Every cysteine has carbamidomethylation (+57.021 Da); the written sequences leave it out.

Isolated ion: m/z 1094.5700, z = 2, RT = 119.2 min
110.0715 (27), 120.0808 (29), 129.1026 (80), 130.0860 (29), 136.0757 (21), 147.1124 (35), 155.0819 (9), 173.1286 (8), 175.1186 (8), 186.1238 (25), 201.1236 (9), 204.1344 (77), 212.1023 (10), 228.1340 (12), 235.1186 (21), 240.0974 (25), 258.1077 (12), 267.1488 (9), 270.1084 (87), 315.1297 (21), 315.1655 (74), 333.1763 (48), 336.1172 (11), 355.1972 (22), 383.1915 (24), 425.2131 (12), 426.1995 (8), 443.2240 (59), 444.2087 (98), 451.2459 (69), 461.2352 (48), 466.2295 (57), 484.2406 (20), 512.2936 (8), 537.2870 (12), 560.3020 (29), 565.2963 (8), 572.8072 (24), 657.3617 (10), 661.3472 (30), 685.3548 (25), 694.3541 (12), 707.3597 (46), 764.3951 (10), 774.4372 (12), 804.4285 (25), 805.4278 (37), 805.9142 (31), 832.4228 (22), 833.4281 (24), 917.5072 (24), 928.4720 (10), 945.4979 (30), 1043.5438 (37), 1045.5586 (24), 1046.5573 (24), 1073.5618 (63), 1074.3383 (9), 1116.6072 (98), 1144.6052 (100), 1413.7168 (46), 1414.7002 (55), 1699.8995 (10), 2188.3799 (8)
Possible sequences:
- FFRPHFLQAPGDLTVQEGK at M+1 (90%)
Mods: none
Formula: C102H151N27O27
Monoisotopic mass: 2186.1273 Da
Explained intensity: 82%
Protein's organism: Homo sapiens
Order taken from the database: F1-R3, P4-H5, P10-D12
Identified fragments: 147.1124 -> y1 +K, 204.1344 -> y2 +G, 333.1763 -> y3 +E, 461.2352 -> y4 +Q, 560.3020 -> y5 +V, 661.3472 -> y6 +T, 774.4372 -> y7 +L, 1043.5438 -> y10 +PGD, 451.2459 -> b3 +FFR, 685.3548 -> b5 +PH, 832.4228 -> b6 +F, 945.4979 -> b7 +L, 1073.5618 -> b8 +Q, 1144.6052 -> b9 +A, 572.8072 -> b9^2, 1413.7168 -> b12 +PGD, 707.3597 -> b12^2, 129.1026 -> y1-H2O, 130.0860 -> y1-NH3, 186.1238 -> y2-H2O, 315.1655 -> y3-H2O, 443.2240 -> y4-H2O, 444.2087 -> y4-NH3, 928.4720 -> b7-NH3, 805.4278 -> b14-H2O^2, 805.9142 -> b14-NH3^2, 267.1488 -> a2, 657.3617 -> a5, 804.4285 -> a6, 1116.6072 -> a9, 155.0819 -> int. PG, 173.1286 -> int. TV-CO, 201.1236 -> int. TV, 228.1340 -> int. VQ, 235.1186 -> int. PH, 240.0974 -> int. QE-H2O, 258.1077 -> int. QE, 270.1084 -> int. PGD, 315.1297 -> int. QEG, 383.1915 -> int. PGDL, 484.2406 -> int. PGDLT, 110.0715 -> immonium H, 120.0808 -> immonium F, 833.4281 -> b6+i

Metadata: Sample source (organism): Homo sapiens. The sample: material: fibroblast cells; treatment: interleukin 1-beta; extract: nuclear protein fraction; method: data-dependent LC-MS/MS, Q Exactive, label-free. The protease used was trypsin. Dissociation method: HCD.